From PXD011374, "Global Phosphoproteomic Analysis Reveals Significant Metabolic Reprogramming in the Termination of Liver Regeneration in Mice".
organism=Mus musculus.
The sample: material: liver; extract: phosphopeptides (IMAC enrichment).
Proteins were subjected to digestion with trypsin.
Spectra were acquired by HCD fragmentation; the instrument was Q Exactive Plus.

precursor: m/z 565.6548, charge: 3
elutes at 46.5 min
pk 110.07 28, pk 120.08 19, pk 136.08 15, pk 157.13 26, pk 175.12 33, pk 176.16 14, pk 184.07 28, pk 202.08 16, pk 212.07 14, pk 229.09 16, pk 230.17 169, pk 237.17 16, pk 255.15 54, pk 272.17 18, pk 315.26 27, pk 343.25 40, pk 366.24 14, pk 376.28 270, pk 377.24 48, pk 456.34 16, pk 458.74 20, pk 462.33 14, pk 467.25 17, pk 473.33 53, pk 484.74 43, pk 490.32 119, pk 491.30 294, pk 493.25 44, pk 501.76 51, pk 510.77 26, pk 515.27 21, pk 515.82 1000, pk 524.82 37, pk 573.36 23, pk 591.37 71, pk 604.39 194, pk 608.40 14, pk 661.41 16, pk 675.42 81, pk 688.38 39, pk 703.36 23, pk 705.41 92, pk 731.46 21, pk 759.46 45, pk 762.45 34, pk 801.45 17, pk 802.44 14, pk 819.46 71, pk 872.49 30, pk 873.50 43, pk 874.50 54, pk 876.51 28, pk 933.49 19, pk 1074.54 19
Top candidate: (+229.16)-FLTNNNSAIDK(+229.16)
Confidence: near certain
Mods: a TMT 6/10/11-plex tag on the N-terminus and a TMT 6/10/11-plex tag on K11
Formula: C69[13C]8H125N17[15N]2O23
Monoisotopic mass: 1693.9405 Da
Matched intensity: 46%
Bonds covered: 10 of 10
From protein: Cytochrome P450 1A2 (Cyp1a2, P00186)
Organism: Mus musculus
Precursor neutral mass: 1693.943 Da
Order not shown by the fragments: none
Labelled peaks: imm F at 120.08 | internal-NS-H2O at 184.07 | internal-NS at 202.08 | internal-NN at 229.09 | whole tag at 230.17 | y1 at 376.28 | b1 at 377.24 | a2 at 462.33 | b2 at 490.32 | y2 at 491.30 | b3-H2O at 573.36 | b3 at 591.37 | y3 at 604.39 | y4 at 675.42 | b4 at 705.41 | y5 at 762.45 | b5 at 819.46 | y6 at 876.51 | b6 at 933.49 | b8-NH3 at 1074.54